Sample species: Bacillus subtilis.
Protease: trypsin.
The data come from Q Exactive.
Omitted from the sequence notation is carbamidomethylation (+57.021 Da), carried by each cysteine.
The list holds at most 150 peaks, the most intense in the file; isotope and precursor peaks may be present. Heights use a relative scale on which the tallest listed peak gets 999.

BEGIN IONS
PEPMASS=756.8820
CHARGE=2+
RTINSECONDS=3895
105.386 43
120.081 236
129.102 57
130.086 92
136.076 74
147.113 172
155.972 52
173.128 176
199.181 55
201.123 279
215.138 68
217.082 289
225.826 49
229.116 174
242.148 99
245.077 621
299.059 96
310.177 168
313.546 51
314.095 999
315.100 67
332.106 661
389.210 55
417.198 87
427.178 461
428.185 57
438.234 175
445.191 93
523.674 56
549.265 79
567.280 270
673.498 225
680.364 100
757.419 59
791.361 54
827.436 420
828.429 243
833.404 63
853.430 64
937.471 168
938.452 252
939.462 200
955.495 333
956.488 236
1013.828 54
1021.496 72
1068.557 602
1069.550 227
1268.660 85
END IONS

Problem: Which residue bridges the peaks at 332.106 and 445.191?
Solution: The spacing of 113.085 matches leucine or isoleucine (L/I), whose residue mass is 113.084.

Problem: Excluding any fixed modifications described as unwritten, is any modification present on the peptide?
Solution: None.

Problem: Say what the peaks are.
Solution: 120.081 = imm. F, 129.102 = y(1)-H2O, 130.086 = y(1)-NH3, 136.076 = imm. Y, 147.113 = y(1), 173.128 = internal-SI-CO, 201.123 = internal-SI, 217.082 = a(2), 242.148 = internal-IQ, 245.077 = b(2), 310.177 = y(2), 314.095 = b(3)-H2O, 315.100 = b(3)-H2O 13C, 332.106 = b(3), 417.198 = a(4), 427.178 = b(4)-H2O, 428.185 = b(4)-H2O 13C, 438.234 = y(3), 445.191 = b(4), 549.265 = y(4)-H2O, 567.280 = y(4), 680.364 = y(5), 827.436 = y(6), 833.404 = b(7), 937.471 = y(7)-H2O, 938.452 = y(7)-NH3, 939.462 = y(7)-NH3 13C, 955.495 = y(7), 1068.557 = y(8)

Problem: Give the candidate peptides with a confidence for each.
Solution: DESIIQFIEQYK
Reliability: high, 99%
Other contenders: n/a

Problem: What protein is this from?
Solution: Glutamate--tRNA ligase (gltX, P22250), residues 257 to 268.

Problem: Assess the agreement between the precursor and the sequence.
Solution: Compared with the calculated m/z (756.8827), the error amounts to -0.9 ppm.

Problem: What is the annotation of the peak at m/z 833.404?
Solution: It is b(7) at m/z 833.404: the first 7 residues (DESIIQF), charge 1+.

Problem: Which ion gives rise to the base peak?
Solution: The ion b(3)-H2O accounts for m/z 314.095: the first 3 residues (DES), charge 1+ after loss of water.